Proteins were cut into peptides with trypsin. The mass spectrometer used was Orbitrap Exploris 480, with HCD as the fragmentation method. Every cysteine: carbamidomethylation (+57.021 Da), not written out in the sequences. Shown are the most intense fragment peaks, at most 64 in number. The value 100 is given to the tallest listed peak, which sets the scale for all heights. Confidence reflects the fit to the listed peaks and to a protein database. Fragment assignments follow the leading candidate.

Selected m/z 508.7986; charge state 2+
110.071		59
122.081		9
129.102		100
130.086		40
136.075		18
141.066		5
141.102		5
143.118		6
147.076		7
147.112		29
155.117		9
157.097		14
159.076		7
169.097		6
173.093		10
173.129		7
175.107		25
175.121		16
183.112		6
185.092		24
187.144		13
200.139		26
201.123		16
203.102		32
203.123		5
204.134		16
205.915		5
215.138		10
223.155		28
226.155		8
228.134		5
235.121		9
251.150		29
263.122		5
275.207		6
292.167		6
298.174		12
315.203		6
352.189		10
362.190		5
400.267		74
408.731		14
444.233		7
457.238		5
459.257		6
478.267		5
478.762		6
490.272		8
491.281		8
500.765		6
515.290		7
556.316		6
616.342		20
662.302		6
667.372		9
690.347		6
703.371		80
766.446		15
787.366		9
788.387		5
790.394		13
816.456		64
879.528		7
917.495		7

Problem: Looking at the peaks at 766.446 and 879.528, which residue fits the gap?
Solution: The gap equals 113.082 and corresponds to leucine or isoleucine (L/I), which has a residue mass of 113.084.

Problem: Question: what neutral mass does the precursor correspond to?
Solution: The neutral mass is 1015.583 Da, from (m/z − 1.00728) × 2.

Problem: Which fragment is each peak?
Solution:
mz,ion
147.11,y1 +K
275.21,y2 +K
667.37,y6
766.45,y7 +V
879.53,y8 +L
251.15,b2 +HL
129.10,y1-H2O
130.09,y1-NH3
223.16,a2
228.13,int(VAG)
110.07,immonium H
136.08,immonium Y

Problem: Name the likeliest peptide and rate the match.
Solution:
1. HLVAGTYKK (confident)